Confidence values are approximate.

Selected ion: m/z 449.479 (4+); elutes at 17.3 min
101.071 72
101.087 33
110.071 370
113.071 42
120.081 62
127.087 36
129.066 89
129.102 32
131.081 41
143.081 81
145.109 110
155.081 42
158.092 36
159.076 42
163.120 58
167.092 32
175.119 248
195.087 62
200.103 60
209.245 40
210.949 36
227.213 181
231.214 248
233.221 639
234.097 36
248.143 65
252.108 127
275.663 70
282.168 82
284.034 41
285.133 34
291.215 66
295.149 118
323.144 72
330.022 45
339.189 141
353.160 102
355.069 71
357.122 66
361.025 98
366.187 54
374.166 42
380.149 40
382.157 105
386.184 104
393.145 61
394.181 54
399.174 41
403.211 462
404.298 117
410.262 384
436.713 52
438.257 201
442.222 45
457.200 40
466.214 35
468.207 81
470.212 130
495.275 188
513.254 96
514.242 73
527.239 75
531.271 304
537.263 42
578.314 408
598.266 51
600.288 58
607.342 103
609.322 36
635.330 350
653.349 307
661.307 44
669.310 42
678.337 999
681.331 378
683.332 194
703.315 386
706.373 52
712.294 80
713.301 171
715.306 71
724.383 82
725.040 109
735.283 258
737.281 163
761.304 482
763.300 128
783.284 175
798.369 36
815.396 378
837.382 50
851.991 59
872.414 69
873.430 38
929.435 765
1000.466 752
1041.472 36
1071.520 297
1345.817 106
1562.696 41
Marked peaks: 175.119 -> y1, 403.211 -> y3, 531.271 -> y4, 678.337 -> y5, 815.396 -> y6, 872.414 -> y7, 436.713 -> y7^2+, 929.435 -> y8, 1000.466 -> y9, 1071.520 -> y10, 600.288 -> y12^2+, 282.168 -> b1, 339.189 -> b2, 438.257 -> b3, 495.275 -> b4, 248.143 -> b4^2+, 653.349 -> b6, 724.383 -> b7, 158.092 -> y1-17, 386.184 -> y3-17, 514.242 -> y4-17, 661.307 -> y5-17, 798.369 -> y6-17, 578.314 -> b5-18, 635.330 -> b6-18, 706.373 -> b7-18, 410.262 -> a3, 129.066 -> int(GA), 131.081 -> int(GT-28), 143.081 -> int(AA), 159.076 -> int(GT), 167.092 -> int(GH-28), 195.087 -> int(GH), 200.103 -> int(GAA), 252.108 -> int(GGH), 285.133 -> int(HF), 323.144 -> int(AGGH), 399.174 -> int(GGHF), 470.212 -> int(GHFQ), 101.071 -> immonium Q, 110.071 -> immonium H, 120.081 -> immonium F, 145.109 -> tag ion
Candidate: [iTRAQ4plex]-HGVGTGAAAGGHFQPMR (0.99)
Modified residues: an iTRAQ 4-plex tag on the N-terminus | Formula: C74[13C]3H119N26[15N]O21S | Matched intensity: 58% | Cleavages seen: 15 of 16 | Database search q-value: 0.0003

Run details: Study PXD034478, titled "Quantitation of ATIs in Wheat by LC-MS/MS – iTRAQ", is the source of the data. Species listed for the study: Triticum aestivum and Triticum turgidum subsp. durum. Recorded for this sample: material: wholemeal flour (grain); extract: total extractable protein (50% 1-propanol, Tris-HCl, DTT), tryptic peptides; itraq mix: control cultivar (114, 116) and ATI-silenced line (115, 117). Enzymatic digestion was performed using trypsin. The instrument in this experiment was Q Exactive HF.